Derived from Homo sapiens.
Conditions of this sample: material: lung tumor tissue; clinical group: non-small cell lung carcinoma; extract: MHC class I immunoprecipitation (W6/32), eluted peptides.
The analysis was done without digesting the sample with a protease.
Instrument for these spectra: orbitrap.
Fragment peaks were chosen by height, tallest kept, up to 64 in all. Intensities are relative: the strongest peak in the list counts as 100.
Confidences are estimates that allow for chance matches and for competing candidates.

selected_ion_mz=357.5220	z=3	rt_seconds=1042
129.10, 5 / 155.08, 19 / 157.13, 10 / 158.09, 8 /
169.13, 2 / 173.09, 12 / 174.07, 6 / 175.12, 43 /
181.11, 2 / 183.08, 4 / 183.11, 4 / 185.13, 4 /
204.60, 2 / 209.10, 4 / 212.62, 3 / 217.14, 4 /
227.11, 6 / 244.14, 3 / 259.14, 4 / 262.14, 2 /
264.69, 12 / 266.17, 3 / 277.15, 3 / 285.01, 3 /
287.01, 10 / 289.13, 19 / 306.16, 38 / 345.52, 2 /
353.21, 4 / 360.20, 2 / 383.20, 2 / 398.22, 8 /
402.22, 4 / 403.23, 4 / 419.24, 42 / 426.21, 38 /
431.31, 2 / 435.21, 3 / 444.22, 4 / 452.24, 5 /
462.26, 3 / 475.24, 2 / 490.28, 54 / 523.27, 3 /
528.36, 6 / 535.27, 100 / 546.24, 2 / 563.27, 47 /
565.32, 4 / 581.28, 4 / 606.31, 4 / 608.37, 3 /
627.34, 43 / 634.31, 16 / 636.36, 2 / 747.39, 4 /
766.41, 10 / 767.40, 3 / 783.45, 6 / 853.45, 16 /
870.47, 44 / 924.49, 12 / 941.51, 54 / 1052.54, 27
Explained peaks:
  175.12 y1 +R
  306.16 y2 +M
  419.24 y3 +I
  490.28 y4 +A
  627.34 y5 +H
  783.45 y6 +R
  870.47 y7 +S
  941.51 y8 +A
  444.22 b4
  581.28 b5 +H
  383.20 b7++ +AI
  158.09 y1-NH3
  289.13 y2-NH3
  402.22 y3-NH3
  766.41 y6-NH3
  853.45 y7-NH3
  924.49 y8-NH3
  462.26 y8-H2O++
  183.08 b2-H2O
  426.21 b4-H2O
  563.27 b5-H2O
  634.31 b6-H2O
  747.39 b7-H2O
  173.09 a2
  157.13 internal-AI-CO
  181.11 internal-HA-CO
  185.13 internal-AI
  209.10 internal-HA
  244.14 internal-SR
  452.24 internal-ASRH
Proposed peptides:
- EASRHAIMR, probability 0.99
Molecular formula: C43H75N17O13S | Matched intensity: 67%